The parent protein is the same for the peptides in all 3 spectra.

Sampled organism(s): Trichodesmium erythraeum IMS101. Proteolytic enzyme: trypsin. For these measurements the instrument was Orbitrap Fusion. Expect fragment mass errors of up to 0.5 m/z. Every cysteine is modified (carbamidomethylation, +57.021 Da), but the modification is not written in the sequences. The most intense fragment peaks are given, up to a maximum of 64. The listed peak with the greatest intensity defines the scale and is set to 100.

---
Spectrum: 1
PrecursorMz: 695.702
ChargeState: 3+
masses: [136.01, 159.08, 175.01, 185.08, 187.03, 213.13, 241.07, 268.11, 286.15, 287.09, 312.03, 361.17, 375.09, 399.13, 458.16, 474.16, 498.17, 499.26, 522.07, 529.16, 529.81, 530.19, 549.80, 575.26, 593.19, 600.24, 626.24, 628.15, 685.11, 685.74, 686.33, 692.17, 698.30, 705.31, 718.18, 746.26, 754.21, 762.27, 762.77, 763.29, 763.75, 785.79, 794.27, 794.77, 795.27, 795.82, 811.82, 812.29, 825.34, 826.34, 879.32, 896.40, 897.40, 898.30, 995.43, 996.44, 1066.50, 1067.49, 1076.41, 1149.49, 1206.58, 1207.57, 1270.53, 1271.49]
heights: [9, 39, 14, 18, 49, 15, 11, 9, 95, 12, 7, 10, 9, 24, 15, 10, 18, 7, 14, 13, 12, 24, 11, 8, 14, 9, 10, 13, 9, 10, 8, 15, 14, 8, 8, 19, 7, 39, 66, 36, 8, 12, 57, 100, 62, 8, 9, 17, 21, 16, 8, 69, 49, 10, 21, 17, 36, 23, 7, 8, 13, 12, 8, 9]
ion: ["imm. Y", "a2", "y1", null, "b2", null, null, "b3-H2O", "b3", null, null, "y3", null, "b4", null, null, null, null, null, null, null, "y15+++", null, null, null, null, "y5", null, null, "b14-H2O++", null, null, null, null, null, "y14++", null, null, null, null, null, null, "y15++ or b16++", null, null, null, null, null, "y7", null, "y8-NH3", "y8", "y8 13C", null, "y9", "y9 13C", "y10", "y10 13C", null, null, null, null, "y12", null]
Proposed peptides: {"SVVIVPGYGM[+15.9949]AVAQAQHSVR": "99%"}

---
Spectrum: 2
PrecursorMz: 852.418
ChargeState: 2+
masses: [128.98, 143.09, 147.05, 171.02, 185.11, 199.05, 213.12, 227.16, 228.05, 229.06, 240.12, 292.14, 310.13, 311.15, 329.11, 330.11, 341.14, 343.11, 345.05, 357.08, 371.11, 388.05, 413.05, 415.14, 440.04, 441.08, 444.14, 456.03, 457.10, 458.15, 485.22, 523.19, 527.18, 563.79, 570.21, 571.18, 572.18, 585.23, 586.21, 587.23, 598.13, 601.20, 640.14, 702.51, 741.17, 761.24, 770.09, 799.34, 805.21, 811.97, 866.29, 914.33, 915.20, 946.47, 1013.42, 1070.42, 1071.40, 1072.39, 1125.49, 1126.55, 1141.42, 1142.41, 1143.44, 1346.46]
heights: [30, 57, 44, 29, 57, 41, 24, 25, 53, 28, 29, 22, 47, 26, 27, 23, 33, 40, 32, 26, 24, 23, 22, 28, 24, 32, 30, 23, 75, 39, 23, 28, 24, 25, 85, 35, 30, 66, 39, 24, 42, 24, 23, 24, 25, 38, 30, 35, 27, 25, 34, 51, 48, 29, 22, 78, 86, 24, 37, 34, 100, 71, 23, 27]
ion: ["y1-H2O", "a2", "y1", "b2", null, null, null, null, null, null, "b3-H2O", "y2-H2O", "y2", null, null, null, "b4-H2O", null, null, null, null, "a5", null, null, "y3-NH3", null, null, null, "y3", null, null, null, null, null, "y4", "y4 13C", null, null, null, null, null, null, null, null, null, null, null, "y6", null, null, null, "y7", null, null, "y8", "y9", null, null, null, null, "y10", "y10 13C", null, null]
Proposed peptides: {"GLSTGFAGVDNDLFYK": "99%"}

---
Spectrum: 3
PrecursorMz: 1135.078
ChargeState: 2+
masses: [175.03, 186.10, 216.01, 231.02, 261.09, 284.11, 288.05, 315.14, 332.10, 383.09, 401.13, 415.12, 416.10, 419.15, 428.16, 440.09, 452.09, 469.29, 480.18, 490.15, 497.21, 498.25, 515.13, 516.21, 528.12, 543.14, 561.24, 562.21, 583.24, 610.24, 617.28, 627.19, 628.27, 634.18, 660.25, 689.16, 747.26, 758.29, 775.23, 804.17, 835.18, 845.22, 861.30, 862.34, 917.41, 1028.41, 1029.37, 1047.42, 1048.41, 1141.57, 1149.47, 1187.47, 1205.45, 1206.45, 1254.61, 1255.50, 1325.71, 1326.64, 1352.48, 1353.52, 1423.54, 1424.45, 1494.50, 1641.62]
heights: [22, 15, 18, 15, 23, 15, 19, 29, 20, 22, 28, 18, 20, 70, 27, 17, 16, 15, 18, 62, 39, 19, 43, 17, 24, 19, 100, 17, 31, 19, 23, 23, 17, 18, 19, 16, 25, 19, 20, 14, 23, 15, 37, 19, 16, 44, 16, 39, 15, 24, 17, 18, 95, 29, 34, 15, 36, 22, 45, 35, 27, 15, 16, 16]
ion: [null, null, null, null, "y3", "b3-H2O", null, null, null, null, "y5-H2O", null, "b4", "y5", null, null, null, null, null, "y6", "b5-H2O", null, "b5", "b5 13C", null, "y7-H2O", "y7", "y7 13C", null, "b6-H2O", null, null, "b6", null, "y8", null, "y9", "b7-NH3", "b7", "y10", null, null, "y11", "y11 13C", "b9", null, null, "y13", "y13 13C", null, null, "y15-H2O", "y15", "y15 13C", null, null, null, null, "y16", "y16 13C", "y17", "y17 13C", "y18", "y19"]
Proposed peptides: {"SLTNVLFAAFGTGEGGSVAAGTGGK": "99%"}

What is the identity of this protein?
NAD(P) transhydrogenase subunit beta (Tery_4703, Q10VQ8).

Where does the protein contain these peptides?
SLTNVLFAAFGTGEGGSVAAGTGGK (265-289), SVVIVPGYGMAVAQAQHSVR (311-330), GLSTGFAGVDNDLFYK (429-444).

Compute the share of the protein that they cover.
Of 468 residues, they cover 61 (13%).